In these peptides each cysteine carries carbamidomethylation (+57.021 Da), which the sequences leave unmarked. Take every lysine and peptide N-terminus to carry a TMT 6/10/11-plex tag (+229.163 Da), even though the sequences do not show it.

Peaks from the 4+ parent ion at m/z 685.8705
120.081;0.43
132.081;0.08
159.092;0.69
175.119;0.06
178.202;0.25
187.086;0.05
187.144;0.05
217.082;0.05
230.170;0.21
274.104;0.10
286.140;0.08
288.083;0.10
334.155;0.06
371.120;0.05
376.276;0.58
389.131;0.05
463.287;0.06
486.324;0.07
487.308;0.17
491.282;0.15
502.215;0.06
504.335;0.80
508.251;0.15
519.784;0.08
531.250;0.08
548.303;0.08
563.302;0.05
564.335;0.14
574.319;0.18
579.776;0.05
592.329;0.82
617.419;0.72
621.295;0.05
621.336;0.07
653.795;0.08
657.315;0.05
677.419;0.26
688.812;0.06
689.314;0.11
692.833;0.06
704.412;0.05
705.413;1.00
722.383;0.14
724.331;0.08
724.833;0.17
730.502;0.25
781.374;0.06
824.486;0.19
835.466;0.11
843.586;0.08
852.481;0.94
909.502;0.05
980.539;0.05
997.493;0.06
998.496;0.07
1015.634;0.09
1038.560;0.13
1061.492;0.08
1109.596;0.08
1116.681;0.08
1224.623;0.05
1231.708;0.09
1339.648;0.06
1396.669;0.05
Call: GGFTIFWADDGLDTGDLLLQK (prob. 0.99)
Mods: only the fixed ones
Explained intensity: 79%
Backbone bonds with an ion: 17 of 20
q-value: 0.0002
Protein match: Cytosolic 10-formyltetrahydrofolate dehydrogenase (Aldh1l1, Q8R0Y6)
Location: 130-150
Species: Mus musculus
Observed mass: 2739.453 Da
Residues the ladder does not order: G1-F3, G15-D16
Peak annotations: b5 at 705.413; b6 at 852.481; b4 at 592.329; y2 at 504.335; y3 at 617.419; imm. W at 159.092; y1 at 376.276; imm. F at 120.081; a5 at 677.419; y4 at 730.502; tag ion at 230.170; a6 at 824.486; b4-H2O at 574.319; y2-NH3 at 487.308; b3 at 491.282; a4 at 564.335; b7 at 1038.560; internal DTG at 274.104; internal DDG at 288.083; y7 at 1015.634; y9 at 1231.708; b8 at 1109.596; y8 at 1116.681; y5 at 843.586; internal DGL at 286.140; y2-H2O at 486.324; a3 at 463.287; internal FW at 334.155; b10 at 1339.648; b11 at 1396.669; internal DT at 217.082; internal DTGD at 389.131; b9 at 1224.623; y18++++ at 563.302

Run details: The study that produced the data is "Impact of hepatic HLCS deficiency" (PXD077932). The sample was prepared from Mus musculus. Experimental condition: run type: fraction series; material: liver; genotype: Hlcs floxed; time: 24 h fasted; tmt mix: eGFP-injected control and iCre-injected Hlcs liver knockout; fraction: 10. Proteins were subjected to digestion with trypsin. Setup: Orbitrap Fusion Lumos, HCD.